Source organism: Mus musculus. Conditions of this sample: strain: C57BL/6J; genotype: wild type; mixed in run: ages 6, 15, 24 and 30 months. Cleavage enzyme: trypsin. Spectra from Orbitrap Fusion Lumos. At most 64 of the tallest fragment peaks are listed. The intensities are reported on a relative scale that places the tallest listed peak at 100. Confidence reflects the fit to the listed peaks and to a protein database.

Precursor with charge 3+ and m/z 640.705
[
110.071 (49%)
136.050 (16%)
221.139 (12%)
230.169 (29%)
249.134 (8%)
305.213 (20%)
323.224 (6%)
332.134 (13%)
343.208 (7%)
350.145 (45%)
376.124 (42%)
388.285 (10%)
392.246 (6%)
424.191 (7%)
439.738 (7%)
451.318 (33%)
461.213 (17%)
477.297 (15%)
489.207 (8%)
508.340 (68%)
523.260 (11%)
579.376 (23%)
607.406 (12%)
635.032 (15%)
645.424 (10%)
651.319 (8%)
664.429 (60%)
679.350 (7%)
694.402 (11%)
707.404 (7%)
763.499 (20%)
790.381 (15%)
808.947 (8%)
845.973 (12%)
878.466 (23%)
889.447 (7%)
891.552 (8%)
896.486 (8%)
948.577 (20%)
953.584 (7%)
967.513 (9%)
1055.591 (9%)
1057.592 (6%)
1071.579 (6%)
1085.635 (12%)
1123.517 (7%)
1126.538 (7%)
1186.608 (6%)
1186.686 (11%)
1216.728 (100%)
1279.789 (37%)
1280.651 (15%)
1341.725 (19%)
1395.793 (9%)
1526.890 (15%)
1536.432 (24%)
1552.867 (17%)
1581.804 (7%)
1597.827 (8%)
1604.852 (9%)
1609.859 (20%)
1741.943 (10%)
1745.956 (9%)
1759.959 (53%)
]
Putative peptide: (tmtpro)-SK(tmtpro)EAW(ox)DAGK(tmtpro)
Certainty: more likely than not
Fragment annotation:
[
110.071 (49%) [?]
136.050 (16%) [?]
221.139 (12%) [?]
230.169 (29%) [?]
249.134 (8%) [?]
305.213 (20%) [intact tag]
323.224 (6%) [?]
332.134 (13%) [?]
343.208 (7%) [?]
350.145 (45%) [?]
376.124 (42%) [?]
388.285 (10%) [?]
392.246 (6%) [b1]
424.191 (7%) [?]
439.738 (7%) [y5-H2O 2+]
451.318 (33%) [y1]
461.213 (17%) [?]
477.297 (15%) [b3 2+]
489.207 (8%) [?]
508.340 (68%) [y2]
523.260 (11%) [?]
579.376 (23%) [y3]
607.406 (12%) [?]
635.032 (15%) [precursor-NH3 3+]
645.424 (10%) [?]
651.319 (8%) [?]
664.429 (60%) [?]
679.350 (7%) [?]
694.402 (11%) [y4]
707.404 (7%) [?]
763.499 (20%) [?]
790.381 (15%) [?]
808.947 (8%) [?]
845.973 (12%) [?]
878.466 (23%) [y5-H2O]
889.447 (7%) [?]
891.552 (8%) [?]
896.486 (8%) [?]
948.577 (20%) [?]
953.584 (7%) [b3]
967.513 (9%) [y6]
1055.591 (9%) [?]
1057.592 (6%) [?]
1071.579 (6%) [?]
1085.635 (12%) [?]
1123.517 (7%) [?]
1126.538 (7%) [?]
1186.608 (6%) [?]
1186.686 (11%) [?]
1216.728 (100%) [?]
1279.789 (37%) [?]
1280.651 (15%) [?]
1341.725 (19%) [b6]
1395.793 (9%) [?]
1526.890 (15%) [?]
1536.432 (24%) [?]
1552.867 (17%) [?]
1581.804 (7%) [?]
1597.827 (8%) [?]
1604.852 (9%) [?]
1609.859 (20%) [?]
1741.943 (10%) [?]
1745.956 (9%) [?]
1759.959 (53%) [?]
]